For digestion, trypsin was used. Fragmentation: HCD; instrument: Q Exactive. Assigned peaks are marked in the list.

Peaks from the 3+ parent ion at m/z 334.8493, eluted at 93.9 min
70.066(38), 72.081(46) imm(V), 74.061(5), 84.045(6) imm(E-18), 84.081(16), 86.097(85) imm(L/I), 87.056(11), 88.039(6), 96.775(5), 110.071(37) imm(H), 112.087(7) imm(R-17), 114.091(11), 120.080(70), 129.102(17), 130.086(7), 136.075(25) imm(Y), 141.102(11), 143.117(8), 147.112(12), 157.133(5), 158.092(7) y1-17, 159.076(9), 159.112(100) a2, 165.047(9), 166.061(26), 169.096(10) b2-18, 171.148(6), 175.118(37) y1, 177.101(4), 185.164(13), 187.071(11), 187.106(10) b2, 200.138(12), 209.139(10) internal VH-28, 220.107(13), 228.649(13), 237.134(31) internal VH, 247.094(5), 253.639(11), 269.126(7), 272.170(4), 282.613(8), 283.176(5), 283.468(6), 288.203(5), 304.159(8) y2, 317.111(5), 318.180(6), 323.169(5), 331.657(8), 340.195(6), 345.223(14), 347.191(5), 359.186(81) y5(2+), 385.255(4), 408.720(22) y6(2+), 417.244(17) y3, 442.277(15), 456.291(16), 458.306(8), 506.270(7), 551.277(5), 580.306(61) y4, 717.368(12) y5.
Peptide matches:
- SVVHYLER: 99%
Modifications: none
Precursor error: -3.3 ppm
Matched intensity: 56%
Neutral mass: 1001.526 Da
Residues the ladder does not order: S1-V2